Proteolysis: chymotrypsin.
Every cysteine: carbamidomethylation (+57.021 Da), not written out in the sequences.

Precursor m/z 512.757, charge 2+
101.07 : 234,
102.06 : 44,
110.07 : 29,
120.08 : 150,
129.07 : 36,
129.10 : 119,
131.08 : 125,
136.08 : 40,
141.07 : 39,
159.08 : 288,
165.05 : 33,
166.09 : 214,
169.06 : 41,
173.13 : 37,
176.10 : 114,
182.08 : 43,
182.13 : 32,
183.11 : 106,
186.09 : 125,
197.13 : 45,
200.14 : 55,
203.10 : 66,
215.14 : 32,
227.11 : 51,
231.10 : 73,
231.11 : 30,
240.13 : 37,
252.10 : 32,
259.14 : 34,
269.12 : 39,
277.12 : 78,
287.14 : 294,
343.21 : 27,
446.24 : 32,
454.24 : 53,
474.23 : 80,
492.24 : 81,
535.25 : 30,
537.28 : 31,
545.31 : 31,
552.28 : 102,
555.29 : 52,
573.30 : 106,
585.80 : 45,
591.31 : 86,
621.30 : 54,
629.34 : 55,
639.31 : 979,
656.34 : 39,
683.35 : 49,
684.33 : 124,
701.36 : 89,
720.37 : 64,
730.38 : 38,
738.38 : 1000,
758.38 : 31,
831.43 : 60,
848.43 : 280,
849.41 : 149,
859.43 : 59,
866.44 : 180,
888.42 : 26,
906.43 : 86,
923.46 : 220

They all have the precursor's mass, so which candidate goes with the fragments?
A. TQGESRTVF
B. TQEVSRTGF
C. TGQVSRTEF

Option C.

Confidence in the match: 0.99
What each peak is: 101.07 -> Imm-Q, 102.06 -> Imm-E, 120.08 -> Imm-F, 131.08 -> a2, 141.07 -> b2-H2O, 159.08 -> b2, 166.09 -> y1, 186.09 -> int GQ, 203.10 -> int TE-CO, 231.10 -> int TE, 259.14 -> a3, 269.12 -> b3-H2O, 277.12 -> y2-H2O, 287.14 -> b3, 343.21 -> int VSR, 474.23 -> int SRTE, 535.25 -> y4-NH3, 552.28 -> y4, 621.30 -> y5-H2O, 629.34 -> b6, 639.31 -> y5, 720.37 -> y6-H2O, 730.38 -> b7, 738.38 -> y6, 831.43 -> a8, 848.43 -> y7-H2O, 849.41 -> y7-NH3, 859.43 -> b8, 866.44 -> y7, 906.43 -> y8-NH3, 923.46 -> y8